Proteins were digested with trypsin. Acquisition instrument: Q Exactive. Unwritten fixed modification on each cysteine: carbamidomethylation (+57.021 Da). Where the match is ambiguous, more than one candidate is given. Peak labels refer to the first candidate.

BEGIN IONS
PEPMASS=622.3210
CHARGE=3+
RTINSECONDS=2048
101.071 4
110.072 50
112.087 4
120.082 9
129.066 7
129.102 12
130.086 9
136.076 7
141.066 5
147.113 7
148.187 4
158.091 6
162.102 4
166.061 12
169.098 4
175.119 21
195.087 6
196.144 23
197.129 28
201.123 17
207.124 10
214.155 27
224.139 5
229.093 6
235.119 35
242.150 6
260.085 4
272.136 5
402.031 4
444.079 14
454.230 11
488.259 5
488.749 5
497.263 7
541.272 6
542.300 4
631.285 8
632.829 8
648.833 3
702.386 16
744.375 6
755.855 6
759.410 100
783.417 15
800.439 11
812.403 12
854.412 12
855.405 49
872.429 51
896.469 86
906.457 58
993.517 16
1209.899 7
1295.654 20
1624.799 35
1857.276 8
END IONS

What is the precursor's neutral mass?
1863.941 Da [(m/z − 1.00728) × 3].

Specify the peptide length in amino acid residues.
Peptide length = 16 residues.

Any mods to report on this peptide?
Nope.

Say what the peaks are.
y1 at 175.119, y6 at 702.386, y7 at 759.410, y8 at 896.469, y9 at 993.517, y9^2 at 497.263, y11^2 at 632.829, y13^2 at 755.855, y14^2 at 812.403, b2 at 242.150, b7 at 872.429, y1-17 at 158.091, y9-18^2 at 488.259, y9-17^2 at 488.749, b2-18 at 224.139, b7-18 at 854.412, b7-17 at 855.405, a1 at 101.071, a2 at 214.155, internal HG at 195.087, internal PH-28 at 207.124, internal PH at 235.119, internal DR at 272.136, imm. H at 110.072, imm. R-17 at 112.087

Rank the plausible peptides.
1) QLLMDRDPHGNVQVSR [0.99]

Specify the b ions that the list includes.
b2 and b7.

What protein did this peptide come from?
Pyrophosphate--fructose 6-phosphate 1-phosphotransferase (pfp, A0A0B7GS32, Treponema phagedenis), residues 373 to 388 (not unique: other genes encoding it, 1).